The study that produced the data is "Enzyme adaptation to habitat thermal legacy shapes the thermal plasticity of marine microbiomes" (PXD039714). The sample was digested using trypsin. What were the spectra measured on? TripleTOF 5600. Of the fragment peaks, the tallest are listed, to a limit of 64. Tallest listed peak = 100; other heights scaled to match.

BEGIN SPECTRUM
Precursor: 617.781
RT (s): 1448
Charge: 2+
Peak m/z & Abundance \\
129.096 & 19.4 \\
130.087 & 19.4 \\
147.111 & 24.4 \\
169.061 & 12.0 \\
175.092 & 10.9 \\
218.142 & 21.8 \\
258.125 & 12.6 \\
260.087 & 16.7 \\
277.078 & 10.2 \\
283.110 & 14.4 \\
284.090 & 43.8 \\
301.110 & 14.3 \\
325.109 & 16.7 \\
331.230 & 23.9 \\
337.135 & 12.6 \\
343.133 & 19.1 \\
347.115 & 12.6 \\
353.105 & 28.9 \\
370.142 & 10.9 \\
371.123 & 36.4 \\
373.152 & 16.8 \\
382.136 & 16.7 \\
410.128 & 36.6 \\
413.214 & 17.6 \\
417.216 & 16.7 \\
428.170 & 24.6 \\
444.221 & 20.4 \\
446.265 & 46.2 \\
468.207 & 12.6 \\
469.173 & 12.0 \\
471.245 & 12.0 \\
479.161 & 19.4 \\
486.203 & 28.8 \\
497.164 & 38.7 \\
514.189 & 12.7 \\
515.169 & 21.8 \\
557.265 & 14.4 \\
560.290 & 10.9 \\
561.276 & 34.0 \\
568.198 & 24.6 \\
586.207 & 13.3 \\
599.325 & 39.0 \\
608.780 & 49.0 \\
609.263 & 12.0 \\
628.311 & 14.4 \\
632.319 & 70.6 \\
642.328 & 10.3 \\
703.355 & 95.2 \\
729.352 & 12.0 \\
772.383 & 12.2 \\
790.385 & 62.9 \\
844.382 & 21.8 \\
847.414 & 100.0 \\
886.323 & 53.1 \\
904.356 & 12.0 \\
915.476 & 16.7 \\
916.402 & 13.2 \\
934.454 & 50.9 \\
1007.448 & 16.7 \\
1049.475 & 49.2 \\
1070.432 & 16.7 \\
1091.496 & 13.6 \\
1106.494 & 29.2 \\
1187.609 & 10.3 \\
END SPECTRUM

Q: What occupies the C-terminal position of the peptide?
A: Lysine (K).

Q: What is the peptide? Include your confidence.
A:
1. QGDSGSAADDLAK (high)

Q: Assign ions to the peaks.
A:
* 847.414 = y9
* 703.355 = y7
* 632.319 = y6
* 790.385 = y8
* 886.323 = b10-18
* 934.454 = y10
* 1049.475 = y11
* 608.780 = p-18^2
* 446.265 = y4
* 284.090 = b3-17
* 371.123 = b4-17
* 561.276 = y5
* 1106.494 = y12
* 147.111 = y1
* 331.230 = y3
* 515.169 = b6-17
* 130.087 = y1-17
* 260.087 = internal GDS
* 1070.432 = b12-18
* 301.110 = b3
* 586.207 = b7-17
* 514.189 = b6-18
* 347.115 = internal DSGS
* 772.383 = y8-18
* 169.061 = b2-17
* 609.263 = p-17^2
* 370.142 = b4-18